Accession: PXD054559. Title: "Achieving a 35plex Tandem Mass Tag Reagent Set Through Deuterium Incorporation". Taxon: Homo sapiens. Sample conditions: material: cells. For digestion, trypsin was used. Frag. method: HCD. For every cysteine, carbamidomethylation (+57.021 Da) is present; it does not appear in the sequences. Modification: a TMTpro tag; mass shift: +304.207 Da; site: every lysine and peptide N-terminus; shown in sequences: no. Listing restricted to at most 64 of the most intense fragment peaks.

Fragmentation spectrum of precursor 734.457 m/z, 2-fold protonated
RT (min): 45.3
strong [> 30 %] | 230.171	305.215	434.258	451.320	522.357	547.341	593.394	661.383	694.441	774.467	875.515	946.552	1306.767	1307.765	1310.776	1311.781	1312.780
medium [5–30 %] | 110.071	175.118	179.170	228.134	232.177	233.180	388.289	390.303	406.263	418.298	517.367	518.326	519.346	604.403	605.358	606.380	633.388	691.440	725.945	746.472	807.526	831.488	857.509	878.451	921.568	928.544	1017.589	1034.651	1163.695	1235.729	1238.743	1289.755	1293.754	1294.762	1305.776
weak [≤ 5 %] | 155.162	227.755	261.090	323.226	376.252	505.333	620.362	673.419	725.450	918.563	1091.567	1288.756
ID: ELNITAAK
Confidence in the match: confident
Bond coverage: 7 of 7
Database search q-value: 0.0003
Source protein: Small ribosomal subunit protein eS7 (RPS7, P62081)
Residues: 42-49
Protein's organism: Homo sapiens
Stretches of unproven order: none
Ions assigned:
228.13	LN internal
305.22	tag ion
406.26	a1
434.26	b1
451.32	y1
505.33	y2-NH3
519.35	a2
522.36	y2
547.34	b2
593.39	y3
633.39	a3
661.38	b3
694.44	y4
725.45	prec-H2O^2
725.95	prec-NH3^2
746.47	a4
774.47	b4
807.53	y5
857.51	b5-H2O
875.52	b5
918.56	a6
921.57	y6
928.54	b6-H2O
946.55	b6
1017.59	b7
1034.65	y7